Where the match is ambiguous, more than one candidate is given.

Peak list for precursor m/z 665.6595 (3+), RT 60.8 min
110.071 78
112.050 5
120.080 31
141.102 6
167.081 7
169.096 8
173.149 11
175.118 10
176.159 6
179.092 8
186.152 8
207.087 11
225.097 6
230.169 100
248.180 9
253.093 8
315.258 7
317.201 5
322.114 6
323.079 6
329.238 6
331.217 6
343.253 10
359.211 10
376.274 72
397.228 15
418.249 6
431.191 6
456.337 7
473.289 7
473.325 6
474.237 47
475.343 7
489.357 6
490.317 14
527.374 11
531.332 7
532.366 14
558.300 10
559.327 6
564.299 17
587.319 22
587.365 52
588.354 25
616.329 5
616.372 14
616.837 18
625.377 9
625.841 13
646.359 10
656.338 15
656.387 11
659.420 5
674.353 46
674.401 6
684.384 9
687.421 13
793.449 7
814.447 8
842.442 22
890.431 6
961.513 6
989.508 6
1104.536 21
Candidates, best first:
1) (tmt)-EDLSPAFDHS(ph)PNK(tmt), 99%
Calculated monoisotopic mass: 1993.9552 Da; Mass error: +0.7 ppm; Explained intensity: 66%; Backbone bonds with an ion: 10 of 12; From protein: Tyrosine-protein phosphatase non-receptor type 2 (PTPN2, P17706); Residues: 295-307; Species: Homo sapiens; Stretches of unproven order: P5-A6, H9-S10
Labelled peaks: 110.071 [immonium H], 120.080 [immonium F], 141.102 [PA-CO internal], 169.096 [PA internal], 225.097 [DH-CO internal], 230.169 [cleaved tag], 253.093 [DH internal], 331.217 [a1], 359.211 [b1], 376.274 [y1], 397.228 [y5-H3PO4^2+], 431.191 [PAFD internal], 473.289 [y2-NH3], 474.237 [b2], 490.317 [y2], 559.327 [a3], 587.319 [b3], 587.365 [y3], 646.359 [a4], 656.338 [b4-H2O], 656.387 [y4-H3PO4], 674.353 [b4], 793.449 [y5-H3PO4], 814.447 [a6], 842.442 [b6], 961.513 [a7], 989.508 [b7], 1104.536 [b8]

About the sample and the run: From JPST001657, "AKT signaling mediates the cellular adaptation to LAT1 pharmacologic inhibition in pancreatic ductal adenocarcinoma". The origin of the sample is Homo sapiens. Proteolysis: trypsin. Instrument used: Q Exactive.